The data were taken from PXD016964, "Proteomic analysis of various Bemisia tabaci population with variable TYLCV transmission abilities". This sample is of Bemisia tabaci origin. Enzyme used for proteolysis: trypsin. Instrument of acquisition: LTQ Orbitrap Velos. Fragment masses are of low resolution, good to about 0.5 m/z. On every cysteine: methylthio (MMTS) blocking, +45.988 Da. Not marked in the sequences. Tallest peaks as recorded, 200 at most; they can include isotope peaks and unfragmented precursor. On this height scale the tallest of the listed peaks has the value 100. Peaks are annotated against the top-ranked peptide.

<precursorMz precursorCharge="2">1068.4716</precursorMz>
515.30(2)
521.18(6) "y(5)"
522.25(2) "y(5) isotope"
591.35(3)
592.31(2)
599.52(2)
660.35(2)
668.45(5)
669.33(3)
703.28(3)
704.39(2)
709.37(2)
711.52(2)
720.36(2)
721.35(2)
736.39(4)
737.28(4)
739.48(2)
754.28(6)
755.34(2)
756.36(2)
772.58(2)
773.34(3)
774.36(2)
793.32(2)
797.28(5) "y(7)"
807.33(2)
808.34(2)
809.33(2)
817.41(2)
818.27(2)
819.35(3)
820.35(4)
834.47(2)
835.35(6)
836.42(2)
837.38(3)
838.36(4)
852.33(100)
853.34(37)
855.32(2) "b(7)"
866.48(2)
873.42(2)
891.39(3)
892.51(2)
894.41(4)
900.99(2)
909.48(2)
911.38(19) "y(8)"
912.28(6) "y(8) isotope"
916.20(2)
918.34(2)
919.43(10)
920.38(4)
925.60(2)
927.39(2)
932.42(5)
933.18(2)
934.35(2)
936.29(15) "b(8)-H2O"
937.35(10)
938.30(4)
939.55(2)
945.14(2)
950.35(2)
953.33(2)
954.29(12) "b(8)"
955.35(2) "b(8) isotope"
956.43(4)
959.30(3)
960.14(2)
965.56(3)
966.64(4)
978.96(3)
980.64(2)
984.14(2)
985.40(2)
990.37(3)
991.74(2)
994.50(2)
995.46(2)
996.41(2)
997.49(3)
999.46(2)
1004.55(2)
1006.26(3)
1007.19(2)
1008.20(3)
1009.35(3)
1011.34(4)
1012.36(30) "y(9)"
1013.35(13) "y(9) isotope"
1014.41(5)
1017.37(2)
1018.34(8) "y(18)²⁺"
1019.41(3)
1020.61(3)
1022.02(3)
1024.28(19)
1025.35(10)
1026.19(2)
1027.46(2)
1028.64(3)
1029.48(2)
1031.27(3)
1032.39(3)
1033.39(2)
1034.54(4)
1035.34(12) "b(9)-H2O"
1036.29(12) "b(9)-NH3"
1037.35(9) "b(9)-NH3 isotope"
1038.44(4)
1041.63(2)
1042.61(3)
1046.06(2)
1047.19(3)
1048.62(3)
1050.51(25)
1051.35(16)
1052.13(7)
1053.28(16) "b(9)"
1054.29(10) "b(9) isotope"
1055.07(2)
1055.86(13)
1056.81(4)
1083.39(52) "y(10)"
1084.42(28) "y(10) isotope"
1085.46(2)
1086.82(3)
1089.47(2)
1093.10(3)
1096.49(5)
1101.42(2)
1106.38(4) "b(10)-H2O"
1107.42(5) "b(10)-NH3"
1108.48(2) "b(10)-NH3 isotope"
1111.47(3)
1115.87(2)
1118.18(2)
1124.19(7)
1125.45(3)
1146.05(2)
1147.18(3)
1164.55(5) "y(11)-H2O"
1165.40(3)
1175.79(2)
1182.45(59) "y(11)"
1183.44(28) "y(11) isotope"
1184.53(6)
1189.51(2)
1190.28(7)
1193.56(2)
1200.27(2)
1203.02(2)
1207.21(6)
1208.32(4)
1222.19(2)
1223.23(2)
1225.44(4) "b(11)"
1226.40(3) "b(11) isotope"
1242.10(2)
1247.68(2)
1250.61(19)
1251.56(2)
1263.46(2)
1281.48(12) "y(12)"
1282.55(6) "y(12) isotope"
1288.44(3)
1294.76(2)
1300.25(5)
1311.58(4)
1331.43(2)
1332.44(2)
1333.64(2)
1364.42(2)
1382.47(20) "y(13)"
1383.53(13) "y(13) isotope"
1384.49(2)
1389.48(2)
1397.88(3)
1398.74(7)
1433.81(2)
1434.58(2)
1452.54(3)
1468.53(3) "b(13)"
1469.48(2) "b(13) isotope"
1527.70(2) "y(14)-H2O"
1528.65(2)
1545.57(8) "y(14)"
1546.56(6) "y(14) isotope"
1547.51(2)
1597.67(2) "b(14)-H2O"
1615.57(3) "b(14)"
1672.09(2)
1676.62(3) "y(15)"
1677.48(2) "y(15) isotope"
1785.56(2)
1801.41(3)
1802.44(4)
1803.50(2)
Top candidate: TDENMYTVVATNEFGESTK
Estimated confidence: 0.99
Molecular formula: C90H138N22O36S | Calculated monoisotopic mass: 2134.9365 Da | Precursor error: -3.7 ppm | Intensity explained: 40% | Cleavages seen: 12 of 18 | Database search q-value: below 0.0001 | Protein match: Uncharacterized protein (BEMITA_LOCUS10846, A0A9P0AKB1) | Position in protein: 2425-2443 | Taxon: Bemisia tabaci | Precursor neutral mass: 2134.929 Da